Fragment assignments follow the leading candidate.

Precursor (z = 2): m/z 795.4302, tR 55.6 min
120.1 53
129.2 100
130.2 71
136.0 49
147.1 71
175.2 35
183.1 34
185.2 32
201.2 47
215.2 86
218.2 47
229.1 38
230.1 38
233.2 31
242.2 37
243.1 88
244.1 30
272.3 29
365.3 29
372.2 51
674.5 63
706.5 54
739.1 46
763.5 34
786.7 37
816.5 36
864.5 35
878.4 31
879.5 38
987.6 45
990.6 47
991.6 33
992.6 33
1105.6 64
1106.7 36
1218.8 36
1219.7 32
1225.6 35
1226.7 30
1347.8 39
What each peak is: 147.1 is y(1); 218.2 is y(2); 365.3 is y(3); 763.5 is y(6); 990.6 is y(8); 1105.6 is y(9); 1218.8 is y(10); 1347.8 is y(11); 674.5 is y(11)++; 739.1 is y(12)++; 243.1 is b(2); 372.2 is b(3); 1225.6 is b(10); 129.2 is y(1)-H2O; 215.2 is a(2); 786.7 is parent-H2O++; 120.1 is imm. F; 991.6 is y(8) isotope; 1106.7 is y(9) isotope; 1219.7 is y(10) isotope; 1226.7 is b(10) isotope
Putative peptide: LEELDNLRLEFAK 99%
Modified residues: none; Elemental formula: C71H116N18O23; Precursor mass error: -0.1 ppm; Intensity explained: 59%; Backbone bonds with an ion: 9 of 12; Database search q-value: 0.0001; From protein: Uncharacterized protein (A0A913WUE9); Position in protein: 500-512; Organism: Exaiptasia diaphana; Precursor neutral mass: 1588.846 Da; Order not shown by the fragments: N6-L7, R8-E10

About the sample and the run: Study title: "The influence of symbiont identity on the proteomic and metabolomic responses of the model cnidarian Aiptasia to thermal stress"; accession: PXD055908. Taxonomy: Exaiptasia diaphana. The sample: material: host tissue fraction (symbionts removed). enzyme=trypsin. Fragment spectra were generated by HCD and measured on Orbitrap Fusion Lumos. Low-resolution MS/MS; allow 0.5 m/z on fragment masses.